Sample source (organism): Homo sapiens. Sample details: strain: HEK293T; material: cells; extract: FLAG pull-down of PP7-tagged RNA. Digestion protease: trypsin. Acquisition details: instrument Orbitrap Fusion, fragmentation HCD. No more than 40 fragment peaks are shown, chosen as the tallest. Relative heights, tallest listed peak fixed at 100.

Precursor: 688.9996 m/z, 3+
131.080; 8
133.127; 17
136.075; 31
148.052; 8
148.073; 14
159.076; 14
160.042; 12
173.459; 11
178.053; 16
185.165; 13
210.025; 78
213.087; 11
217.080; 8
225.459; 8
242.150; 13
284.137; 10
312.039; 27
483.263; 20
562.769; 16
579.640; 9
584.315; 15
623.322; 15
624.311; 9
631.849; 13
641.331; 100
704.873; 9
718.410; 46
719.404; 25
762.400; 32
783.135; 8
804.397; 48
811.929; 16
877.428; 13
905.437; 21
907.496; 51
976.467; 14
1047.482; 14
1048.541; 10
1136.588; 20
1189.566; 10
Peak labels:
641.33	y7
804.40	y8
136.08	imm Y
905.44	y9
483.26	y5
623.32	y7-H2O
584.32	y6
159.08	b2
976.47	y10
877.43	b8
624.31	y7-NH3
131.08	a2
Peptide candidates:
* ASESSK(+4.03)PWPDATYGTGSASR(+6.02) (0.90)
PTMs: a SILAC label on K6 and a heavy SILAC label on R20
Elemental formula: C81[13C]6H127[2H]4N25O33
Error: -1.2 ppm
Intensity explained: 37%
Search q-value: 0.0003
Protein's organism: Homo sapiens